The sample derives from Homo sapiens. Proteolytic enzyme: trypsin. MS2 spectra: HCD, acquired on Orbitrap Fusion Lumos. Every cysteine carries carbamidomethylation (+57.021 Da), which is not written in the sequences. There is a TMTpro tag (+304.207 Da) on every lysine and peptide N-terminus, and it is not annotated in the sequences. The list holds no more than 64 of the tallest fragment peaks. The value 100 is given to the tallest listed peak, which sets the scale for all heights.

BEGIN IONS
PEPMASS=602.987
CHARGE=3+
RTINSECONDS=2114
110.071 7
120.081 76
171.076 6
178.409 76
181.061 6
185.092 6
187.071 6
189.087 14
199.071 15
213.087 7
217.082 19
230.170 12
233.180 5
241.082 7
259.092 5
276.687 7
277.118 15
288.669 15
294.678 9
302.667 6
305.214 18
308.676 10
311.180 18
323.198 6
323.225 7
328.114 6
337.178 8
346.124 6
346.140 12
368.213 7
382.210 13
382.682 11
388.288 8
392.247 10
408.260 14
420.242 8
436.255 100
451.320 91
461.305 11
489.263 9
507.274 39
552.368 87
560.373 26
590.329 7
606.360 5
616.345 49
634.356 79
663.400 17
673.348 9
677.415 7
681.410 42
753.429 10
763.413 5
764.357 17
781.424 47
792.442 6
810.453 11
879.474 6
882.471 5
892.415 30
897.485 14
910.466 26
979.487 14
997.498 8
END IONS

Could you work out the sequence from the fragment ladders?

Precursor record: m/z 602.987 | charge 3+ | neutral mass 1805.939 Da.

From a start of water plus a proton (19.018), the y ions read from the C-terminal end:
y1 451.320: +432.302 = K(+304.21)
y2 552.368: +101.048 = T
y3 681.410: +129.042 = E
y4 810.453: +129.043 = E
y5 897.485: +87.032 = S
The whole peptide (MH+) lies 909.46 above the last y ion, matching a stretch that the mass alone does not identify

b ladder (N-terminus first), start = proton (1.007):
b1 436.255: +435.248 = M with the terminal +304.21
b3 634.356: +198.101 = maybe P + T; order not shown
b4 781.424: +147.068 = F
b5 910.466: +129.042 = E
b6 997.498: +87.032 = S

Reading, N- to C-terminus: M(198.101 Da)FESEETK (unresolved stretches are given as masses).

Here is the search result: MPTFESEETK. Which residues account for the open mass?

The gap of 198.101 is PT, calculated 198.100.
Total: 1805.937 Da calculated, 1805.939 Da from the precursor.

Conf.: very strong
Peaks accounted for:
  436.255 b1
  451.320 y1
  552.368 y2
  634.356 b3
  120.081 imm. F
  616.345 b3-H2O
  781.424 b4
  681.410 y3
  910.466 b5
  217.082 int. ES
  305.214 intact tag
  663.400 y3-H2O
  199.071 int. ES-H2O
  277.118 int. FE
  189.087 int. ES-CO
  408.260 a1
  897.485 y5
  979.487 b6-H2O
  810.453 y4
  753.429 a4
  997.498 b6
  276.687 y2++
  241.082 int. EE-H2O
  792.442 y4-H2O
  328.114 int. ESE-H2O
  879.474 y5-H2O
  346.124 int. ESE
  882.471 a5
  763.413 b4-H2O
  259.092 int. EE
  606.360 a3